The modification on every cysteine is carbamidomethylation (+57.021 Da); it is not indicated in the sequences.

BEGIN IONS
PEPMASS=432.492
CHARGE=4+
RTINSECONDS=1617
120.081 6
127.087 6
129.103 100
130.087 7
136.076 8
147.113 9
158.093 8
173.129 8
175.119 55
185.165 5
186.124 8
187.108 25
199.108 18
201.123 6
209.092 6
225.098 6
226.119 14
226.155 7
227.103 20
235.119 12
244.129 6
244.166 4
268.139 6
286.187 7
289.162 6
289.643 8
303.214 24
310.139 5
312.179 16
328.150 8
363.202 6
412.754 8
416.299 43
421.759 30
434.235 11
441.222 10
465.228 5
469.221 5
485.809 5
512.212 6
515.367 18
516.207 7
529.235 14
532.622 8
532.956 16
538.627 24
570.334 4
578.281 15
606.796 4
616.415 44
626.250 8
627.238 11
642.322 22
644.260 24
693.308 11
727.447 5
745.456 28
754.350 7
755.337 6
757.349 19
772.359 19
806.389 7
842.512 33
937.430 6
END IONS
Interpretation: IQREDDKPETVIKR
Assignment confidence: high
Next best: none in contention
Modifications: none; Monoisotopic mass: 1725.9373 Da; Protein match: GTP:AMP phosphotransferase AK3, mitochondrial (AK3, Q9UIJ7); Residues: 159-172; Protein's organism: Homo sapiens; Observed mass: 1725.939 Da
Annotated peaks:
  175.119 y1
  616.415 y5
  416.299 y3
  842.512 y7
  421.759 y7²⁺
  745.456 y6
  303.214 y2
  538.627 y13³⁺
  642.322 b5
  227.103 internal-PE
  757.349 b6
  199.108 internal-PE-CO
  515.367 y4
  529.235 internal-QRED
  412.754 y7-H2O²⁺
  173.129 internal-TV-CO
  158.093 y1-NH3
  328.150 internal-PET
  286.187 y2-NH3
  516.207 internal-REDD
  226.155 internal-KP
  209.092 internal-PE-H2O
  244.129 internal-DK
  201.123 internal-TV
  727.447 y6-H2O
  310.139 internal-PET-H2O
  485.809 y8²⁺
  606.796 b10²⁺

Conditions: Material from Homo sapiens was analysed. The sample: material: colon mucosa biopsy (sigmoid); clinical group: ulcerative colitis (non-inflamed tissue); method: nanoLC C18, Q Exactive Plus, positive DDA, label-free. The method of fragmentation was HCD.